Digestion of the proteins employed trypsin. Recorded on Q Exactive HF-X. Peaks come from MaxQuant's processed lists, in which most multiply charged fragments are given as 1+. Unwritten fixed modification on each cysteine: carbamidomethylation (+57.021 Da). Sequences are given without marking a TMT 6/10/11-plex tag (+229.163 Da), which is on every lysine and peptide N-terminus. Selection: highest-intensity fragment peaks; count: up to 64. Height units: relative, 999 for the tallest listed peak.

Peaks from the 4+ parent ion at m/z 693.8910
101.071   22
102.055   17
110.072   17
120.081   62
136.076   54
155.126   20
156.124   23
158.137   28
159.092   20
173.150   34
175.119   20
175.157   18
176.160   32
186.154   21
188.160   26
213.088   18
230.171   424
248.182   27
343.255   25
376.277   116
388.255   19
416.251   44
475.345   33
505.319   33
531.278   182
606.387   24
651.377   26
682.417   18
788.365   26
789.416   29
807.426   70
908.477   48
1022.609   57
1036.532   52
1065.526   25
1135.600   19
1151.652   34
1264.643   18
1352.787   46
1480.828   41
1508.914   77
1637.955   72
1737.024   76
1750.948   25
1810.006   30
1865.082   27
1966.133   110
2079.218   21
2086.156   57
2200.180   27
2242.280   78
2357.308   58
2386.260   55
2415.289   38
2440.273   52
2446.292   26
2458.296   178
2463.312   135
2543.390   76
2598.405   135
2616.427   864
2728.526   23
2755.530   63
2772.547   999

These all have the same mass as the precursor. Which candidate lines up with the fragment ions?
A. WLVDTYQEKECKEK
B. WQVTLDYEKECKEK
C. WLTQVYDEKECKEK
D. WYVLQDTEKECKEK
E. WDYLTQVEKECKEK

E, peptide WDYLTQVEKECKEK. Count the b and y ions that match: 11 for A, 11 for B, 11 for C, 11 for D and 20 for E.

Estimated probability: 0.99
Identified fragments: 376.277: y1, 505.319: y2, 1022.609: y4, 1151.652: y5, 1508.914: y6, 1637.955: y7, 1737.024: y8, 1865.082: y9, 1966.133: y10, 2079.218: y11, 2242.280: y12, 2357.308: y13, 416.251: b1, 531.278: b2, 807.426: b4, 908.477: b5, 1036.532: b6, 1135.600: b7, 1264.643: b8, 1750.948: b10, 789.416: b4-H2O, 388.255: a1, 2772.547: prec, 101.071: imm. Q, 102.055: imm. E, 136.076: imm. Y, 159.092: imm. W, 230.171: intact tag